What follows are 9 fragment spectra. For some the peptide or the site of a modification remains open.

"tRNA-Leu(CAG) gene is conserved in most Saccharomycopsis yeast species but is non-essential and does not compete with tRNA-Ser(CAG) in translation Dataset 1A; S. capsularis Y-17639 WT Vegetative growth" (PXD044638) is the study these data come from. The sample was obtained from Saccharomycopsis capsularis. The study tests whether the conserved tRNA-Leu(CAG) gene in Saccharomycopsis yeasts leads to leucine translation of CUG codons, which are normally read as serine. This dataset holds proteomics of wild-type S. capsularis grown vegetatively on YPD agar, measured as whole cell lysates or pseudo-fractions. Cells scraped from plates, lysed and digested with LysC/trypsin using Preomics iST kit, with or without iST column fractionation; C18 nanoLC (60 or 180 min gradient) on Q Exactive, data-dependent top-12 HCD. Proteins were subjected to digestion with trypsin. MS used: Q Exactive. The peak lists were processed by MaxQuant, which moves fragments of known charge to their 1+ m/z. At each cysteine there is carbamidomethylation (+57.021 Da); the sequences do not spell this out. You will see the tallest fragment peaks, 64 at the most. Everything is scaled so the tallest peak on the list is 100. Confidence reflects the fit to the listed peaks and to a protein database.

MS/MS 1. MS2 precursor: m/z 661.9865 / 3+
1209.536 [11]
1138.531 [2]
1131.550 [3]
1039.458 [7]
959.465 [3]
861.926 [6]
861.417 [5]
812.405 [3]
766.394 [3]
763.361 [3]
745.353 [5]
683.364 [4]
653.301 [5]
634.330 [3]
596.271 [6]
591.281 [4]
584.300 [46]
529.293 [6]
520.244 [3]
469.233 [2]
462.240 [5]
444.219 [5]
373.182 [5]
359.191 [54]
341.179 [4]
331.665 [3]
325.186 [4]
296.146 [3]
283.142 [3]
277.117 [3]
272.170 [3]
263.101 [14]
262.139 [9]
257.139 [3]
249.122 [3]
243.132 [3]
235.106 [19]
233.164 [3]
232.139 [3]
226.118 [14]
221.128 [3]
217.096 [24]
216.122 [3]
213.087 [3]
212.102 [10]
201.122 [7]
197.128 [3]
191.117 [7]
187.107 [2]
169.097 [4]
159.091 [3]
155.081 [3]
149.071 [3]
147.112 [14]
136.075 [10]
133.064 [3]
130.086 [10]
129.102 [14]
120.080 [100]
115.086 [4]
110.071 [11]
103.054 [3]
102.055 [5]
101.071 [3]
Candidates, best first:
- FDPNVHE(me)ATFEVPQPDK	75%
- other	25%
Matched peaks:
* 120.080 = imm(F)
* 359.191 = y3
* 584.300 = y5
* 235.106 = a2
* 129.102 = y1-18
* 147.112 = y1
* 263.101 = b2
* 226.118 = internal PQ
* 110.071 = imm(H)
* 212.102 = internal PN
* 130.086 = y1-17
* 262.139 = y2
* 861.926 = b15(2+)
* 102.055 = imm(E)
* 861.417 = y15(2+)
* 591.281 = internal PNVHE(me)
* 683.364 = y6
* 341.179 = y3-18
* 325.186 = internal VPQ
* 213.087 = internal DP
* 1131.550 = y10
* 277.117 = internal FE
* 959.465 = y8
* 249.122 = internal TF
* 812.405 = y7
* 221.128 = internal TF-28
* 101.071 = imm(Q)
* 197.128 = internal VP
* 469.233 = y4-18

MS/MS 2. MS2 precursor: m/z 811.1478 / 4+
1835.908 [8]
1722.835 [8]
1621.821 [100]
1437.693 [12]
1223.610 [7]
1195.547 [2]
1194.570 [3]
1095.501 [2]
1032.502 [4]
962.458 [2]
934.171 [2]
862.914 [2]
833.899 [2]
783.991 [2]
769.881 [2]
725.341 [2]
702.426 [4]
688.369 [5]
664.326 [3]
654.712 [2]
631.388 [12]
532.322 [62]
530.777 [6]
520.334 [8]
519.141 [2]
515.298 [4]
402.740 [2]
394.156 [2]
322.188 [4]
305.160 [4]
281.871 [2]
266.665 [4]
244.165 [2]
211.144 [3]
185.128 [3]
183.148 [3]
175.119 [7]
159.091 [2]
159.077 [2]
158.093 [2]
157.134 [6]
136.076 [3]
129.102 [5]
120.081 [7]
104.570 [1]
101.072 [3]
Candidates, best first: no reliable match

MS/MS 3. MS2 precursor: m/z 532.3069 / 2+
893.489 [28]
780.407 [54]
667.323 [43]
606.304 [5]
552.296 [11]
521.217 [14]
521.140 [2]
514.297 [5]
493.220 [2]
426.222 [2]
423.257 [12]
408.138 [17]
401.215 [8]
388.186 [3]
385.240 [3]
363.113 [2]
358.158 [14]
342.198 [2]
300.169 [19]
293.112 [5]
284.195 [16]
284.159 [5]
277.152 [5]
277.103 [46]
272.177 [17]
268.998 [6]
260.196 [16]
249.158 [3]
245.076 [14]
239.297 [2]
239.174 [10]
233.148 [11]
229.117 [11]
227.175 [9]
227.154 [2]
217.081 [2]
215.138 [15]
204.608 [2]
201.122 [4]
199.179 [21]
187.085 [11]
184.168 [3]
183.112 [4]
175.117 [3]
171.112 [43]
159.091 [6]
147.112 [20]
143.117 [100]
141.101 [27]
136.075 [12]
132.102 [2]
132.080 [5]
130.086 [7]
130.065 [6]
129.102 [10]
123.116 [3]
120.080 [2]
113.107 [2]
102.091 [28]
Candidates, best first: no confident match

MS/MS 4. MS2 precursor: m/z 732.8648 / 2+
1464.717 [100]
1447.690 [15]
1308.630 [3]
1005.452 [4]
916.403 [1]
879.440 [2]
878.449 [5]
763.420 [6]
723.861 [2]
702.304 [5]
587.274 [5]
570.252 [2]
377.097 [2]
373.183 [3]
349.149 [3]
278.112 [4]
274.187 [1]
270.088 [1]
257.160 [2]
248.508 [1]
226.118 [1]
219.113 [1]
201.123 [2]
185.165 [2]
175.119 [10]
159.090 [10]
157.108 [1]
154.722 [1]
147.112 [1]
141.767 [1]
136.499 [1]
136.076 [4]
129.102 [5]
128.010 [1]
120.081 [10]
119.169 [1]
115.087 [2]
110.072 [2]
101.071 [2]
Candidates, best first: no reliable match

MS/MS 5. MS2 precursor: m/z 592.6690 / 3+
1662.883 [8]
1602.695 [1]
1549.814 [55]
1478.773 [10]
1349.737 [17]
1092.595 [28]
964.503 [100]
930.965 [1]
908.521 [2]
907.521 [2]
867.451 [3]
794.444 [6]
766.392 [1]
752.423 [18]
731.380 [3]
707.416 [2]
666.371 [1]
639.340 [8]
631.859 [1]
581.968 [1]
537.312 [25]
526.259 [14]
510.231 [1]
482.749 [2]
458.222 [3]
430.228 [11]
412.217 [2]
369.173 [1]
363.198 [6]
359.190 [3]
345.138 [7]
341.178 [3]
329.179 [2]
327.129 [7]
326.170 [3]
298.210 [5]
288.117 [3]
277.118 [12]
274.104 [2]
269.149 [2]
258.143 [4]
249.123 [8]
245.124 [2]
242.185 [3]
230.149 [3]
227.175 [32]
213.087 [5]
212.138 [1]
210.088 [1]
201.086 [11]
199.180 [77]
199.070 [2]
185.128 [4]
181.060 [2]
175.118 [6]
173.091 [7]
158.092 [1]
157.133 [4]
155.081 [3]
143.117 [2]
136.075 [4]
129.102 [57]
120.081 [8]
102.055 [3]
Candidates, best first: unknown

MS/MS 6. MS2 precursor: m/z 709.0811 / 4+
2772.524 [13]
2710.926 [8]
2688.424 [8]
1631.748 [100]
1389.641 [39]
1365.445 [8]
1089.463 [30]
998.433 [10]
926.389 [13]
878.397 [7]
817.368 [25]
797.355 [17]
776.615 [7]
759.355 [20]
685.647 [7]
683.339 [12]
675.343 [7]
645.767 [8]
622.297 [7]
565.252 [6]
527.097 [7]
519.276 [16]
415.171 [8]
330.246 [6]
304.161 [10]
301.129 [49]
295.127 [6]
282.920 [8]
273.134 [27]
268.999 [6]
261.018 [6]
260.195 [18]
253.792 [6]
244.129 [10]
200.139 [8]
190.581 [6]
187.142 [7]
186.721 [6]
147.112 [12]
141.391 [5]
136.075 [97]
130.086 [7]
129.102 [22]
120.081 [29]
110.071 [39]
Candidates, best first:
- HYGGLSDQDRIFQNLYEN(deam)YGSDLK	90%
Matched peaks:
* 1631.748 = b14
* 136.075 = imm(Y)
* 301.129 = b2
* 110.071 = imm(H)
* 1389.641 = b12
* 1089.463 = y9
* 120.081 = imm(F)
* 273.134 = a2
* 129.102 = y1-18
* 759.355 = b13(2+)
* 260.195 = y2
* 797.355 = y7
* 519.276 = y5
* 147.112 = y1
* 415.171 = b4
* 130.086 = y1-17
* 565.252 = b10(2+)

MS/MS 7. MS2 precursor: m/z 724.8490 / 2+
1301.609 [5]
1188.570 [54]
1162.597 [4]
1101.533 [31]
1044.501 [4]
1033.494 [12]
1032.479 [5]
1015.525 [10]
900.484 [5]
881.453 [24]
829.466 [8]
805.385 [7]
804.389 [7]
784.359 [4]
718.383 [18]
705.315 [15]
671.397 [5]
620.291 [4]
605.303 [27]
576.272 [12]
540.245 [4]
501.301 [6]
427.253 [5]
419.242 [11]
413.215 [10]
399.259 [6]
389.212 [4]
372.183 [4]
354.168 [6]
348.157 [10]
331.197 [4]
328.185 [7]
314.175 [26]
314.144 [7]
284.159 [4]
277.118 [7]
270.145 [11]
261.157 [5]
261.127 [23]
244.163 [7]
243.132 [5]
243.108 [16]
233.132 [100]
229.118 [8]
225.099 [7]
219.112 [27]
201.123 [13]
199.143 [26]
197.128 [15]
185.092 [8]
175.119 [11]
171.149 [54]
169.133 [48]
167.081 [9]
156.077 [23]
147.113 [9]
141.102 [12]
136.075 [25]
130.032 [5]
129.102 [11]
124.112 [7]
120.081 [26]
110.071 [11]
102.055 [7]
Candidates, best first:
- M(ox)ISGYYLGE(me)VMR	75%
- M(ox)ISGYYLGEVMR(me)	5%
- other	20%
The doubt is over which residue is modified.
Matched peaks (top candidate):
* 233.132 = a2
* 1188.570 = y10
* 1101.533 = y9
* 605.303 = y5
* 136.075 = imm(Y)
* 881.453 = y7
* 261.127 = b2
* 718.383 = y6
* 197.128 = b2-64
* 175.119 = y1
* 348.157 = b3
* 284.159 = b3-64
* 1044.501 = y8

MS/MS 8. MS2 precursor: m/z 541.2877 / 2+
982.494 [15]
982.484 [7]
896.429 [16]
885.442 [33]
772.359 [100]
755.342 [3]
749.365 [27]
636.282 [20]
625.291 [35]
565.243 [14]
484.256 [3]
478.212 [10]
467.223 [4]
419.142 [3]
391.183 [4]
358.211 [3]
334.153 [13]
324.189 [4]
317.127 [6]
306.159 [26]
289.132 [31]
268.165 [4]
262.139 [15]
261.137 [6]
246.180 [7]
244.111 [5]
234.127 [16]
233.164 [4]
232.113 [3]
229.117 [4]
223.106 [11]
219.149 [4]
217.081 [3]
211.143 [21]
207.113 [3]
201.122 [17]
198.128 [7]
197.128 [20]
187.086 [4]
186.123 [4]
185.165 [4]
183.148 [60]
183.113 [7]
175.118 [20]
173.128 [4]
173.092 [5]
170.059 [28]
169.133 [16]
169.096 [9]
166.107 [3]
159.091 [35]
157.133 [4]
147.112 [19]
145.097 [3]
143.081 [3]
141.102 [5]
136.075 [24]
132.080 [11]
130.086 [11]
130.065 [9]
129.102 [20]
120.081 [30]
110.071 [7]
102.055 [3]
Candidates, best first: no reliable match

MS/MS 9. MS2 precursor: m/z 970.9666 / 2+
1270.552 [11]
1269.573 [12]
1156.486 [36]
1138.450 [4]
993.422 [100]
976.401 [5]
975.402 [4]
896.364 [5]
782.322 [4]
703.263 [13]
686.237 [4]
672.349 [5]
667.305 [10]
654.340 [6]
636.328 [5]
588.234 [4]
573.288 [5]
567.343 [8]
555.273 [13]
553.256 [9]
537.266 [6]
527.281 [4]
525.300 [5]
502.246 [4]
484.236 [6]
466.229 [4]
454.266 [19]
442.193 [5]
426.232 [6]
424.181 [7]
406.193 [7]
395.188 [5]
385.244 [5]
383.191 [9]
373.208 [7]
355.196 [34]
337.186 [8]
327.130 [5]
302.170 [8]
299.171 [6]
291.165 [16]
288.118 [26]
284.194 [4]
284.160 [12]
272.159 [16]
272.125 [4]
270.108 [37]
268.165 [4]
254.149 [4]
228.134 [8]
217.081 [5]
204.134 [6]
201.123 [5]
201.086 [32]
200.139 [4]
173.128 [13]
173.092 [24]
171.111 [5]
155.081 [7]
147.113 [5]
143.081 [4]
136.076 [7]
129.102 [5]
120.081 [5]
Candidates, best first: none found